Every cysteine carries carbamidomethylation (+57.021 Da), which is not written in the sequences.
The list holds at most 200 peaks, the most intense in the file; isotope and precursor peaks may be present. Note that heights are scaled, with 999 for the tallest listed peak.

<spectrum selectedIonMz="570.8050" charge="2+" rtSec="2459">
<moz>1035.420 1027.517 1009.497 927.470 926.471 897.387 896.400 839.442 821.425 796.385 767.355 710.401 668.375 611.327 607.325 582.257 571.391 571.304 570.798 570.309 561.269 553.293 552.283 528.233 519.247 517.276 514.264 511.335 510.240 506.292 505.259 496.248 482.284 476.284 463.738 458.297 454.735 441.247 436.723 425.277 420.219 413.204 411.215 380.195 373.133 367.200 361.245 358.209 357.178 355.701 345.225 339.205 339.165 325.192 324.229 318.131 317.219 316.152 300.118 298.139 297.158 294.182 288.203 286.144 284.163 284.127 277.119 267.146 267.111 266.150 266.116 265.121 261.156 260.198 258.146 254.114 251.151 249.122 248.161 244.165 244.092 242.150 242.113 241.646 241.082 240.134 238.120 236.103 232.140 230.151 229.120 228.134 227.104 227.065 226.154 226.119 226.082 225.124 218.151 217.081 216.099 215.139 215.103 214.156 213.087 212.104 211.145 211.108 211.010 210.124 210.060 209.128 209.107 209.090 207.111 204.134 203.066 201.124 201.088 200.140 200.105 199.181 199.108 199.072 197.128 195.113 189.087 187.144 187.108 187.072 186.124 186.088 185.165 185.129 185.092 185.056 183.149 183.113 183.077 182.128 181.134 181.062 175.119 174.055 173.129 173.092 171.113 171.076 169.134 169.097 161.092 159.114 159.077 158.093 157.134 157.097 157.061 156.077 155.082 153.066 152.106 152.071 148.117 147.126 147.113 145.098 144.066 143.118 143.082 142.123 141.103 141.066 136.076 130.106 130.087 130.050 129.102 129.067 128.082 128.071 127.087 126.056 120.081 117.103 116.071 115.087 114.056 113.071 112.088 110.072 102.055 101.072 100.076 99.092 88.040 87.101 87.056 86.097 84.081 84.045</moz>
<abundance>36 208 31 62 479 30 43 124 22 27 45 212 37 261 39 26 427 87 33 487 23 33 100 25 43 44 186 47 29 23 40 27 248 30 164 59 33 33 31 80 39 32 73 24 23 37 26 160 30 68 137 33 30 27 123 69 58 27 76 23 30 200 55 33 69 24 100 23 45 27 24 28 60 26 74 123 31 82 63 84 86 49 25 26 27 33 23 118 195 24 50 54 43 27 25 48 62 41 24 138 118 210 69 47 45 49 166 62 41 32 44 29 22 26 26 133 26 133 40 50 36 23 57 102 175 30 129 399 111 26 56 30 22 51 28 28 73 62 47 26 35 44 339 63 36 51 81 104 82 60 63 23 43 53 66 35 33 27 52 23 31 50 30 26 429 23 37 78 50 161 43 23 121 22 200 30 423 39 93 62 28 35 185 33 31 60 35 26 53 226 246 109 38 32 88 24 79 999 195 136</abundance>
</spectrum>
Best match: ITSEVEHLGR
How sure: high
PTMs: none | Formula: C48H81N15O17 | Theoretical neutral mass: 1139.5935 Da | Precursor error: +1.7 ppm | Share of listed intensity explained: 36% | Bond coverage: 9 of 9 | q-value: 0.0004 | From protein: Acyl-CoA dehydrogenase family member 11 (acdh-11, Q9XWZ2) | Residues whose order the peaks leave open: none
Ions assigned: 84.045 = E-H2O immonium, 86.097 = L/I immonium, 87.101 = L/I immonium 13C, 102.055 = E immonium, 110.072 = H immonium, 112.088 = R-NH3 immonium, 158.093 = y1-NH3, 175.119 = y1, 187.144 = a2, 197.128 = b2-H2O, 215.139 = b2, 232.140 = y2, 284.163 = b3-H2O, 297.158 = y5-H2O++, 298.139 = int. SEV-H2O, 300.118 = int. TSE-H2O, 316.152 = int. SEV, 318.131 = int. TSE, 345.225 = y3, 355.701 = y6++, 380.195 = int. EHL, 411.215 = y7-H2O++, 413.204 = b4-H2O, 420.219 = y7++, 454.735 = y8-H2O++, 463.738 = y8++, 482.284 = y4, 505.259 = y9-H2O++, 514.264 = y9++, 611.327 = y5, 710.401 = y6, 796.385 = b7, 821.425 = y7-H2O, 839.442 = y7, 926.471 = y8, 927.470 = y8 13C, 1027.517 = y9

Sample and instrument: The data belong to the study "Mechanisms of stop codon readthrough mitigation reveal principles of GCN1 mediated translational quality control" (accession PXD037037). Species in the dataset: Caenorhabditis elegans and Homo sapiens. Protease for the digest: trypsin. Spectra from Q Exactive HF, fragmentation method HCD.